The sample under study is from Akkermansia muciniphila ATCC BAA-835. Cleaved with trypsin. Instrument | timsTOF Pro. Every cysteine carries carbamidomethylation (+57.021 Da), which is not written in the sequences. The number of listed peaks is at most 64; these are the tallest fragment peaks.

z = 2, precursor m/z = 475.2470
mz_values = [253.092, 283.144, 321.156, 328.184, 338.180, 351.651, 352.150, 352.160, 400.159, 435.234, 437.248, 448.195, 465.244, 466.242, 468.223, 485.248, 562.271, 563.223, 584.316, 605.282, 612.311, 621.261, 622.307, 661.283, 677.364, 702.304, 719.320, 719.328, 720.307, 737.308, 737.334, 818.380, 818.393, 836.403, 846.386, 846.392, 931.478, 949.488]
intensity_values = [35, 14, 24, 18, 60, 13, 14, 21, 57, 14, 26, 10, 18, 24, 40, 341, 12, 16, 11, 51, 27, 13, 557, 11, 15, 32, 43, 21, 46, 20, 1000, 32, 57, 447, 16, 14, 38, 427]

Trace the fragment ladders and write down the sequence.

Precursor m/z 475.2470 at 2+ works out to 948.479 Da neutral mass.

Stepping through the y ions from the C-terminus, beginning from water plus a proton (19.018):
y2 338.180: +319.162 = a gap consistent with R + Y
y3 485.248: +147.068 = F
y4 622.307: +137.059 = H
y5 737.334: +115.027 = D
y6 836.403: +99.069 = V
Remainder from the last y ion to MH+: 113.08 = L/I

From the N-terminus, the b series, with one proton (1.007) as its origin:
b(n) 328.184: +327.177 = unidentified residues
b(n) 465.244: +137.060 = H
b(n) 612.311: +147.067 = F
Subtracting water and the last b ion from MH+: 319.17 = a gap consistent with R + Y

These steps get as far as LVDHF[319.162], leaving the gaps open. Each L may be isoleucine.

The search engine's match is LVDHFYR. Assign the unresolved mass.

Gap 319.162 -> YR (319.164)
Calculated mass 948.482 Da; observed 948.479 Da.

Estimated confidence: secure, 99%
Matched peaks: 253.092 DH internal | 321.156 y2-NH3 | 328.184 b3 | 338.180 y2 | 352.160 VDH internal | 400.159 DHF internal | 437.248 a4 | 448.195 HFY internal | 465.244 b4 | 466.242 parent-H2O++ | 468.223 y3-NH3 | 485.248 y3 | 563.223 DHFY internal | 584.316 a5 | 605.282 y4-NH3 | 612.311 b5 | 622.307 y4 | 719.328 y5-H2O | 720.307 y5-NH3 | 737.334 y5 | 818.393 y6-H2O | 836.403 y6 | 949.488 parent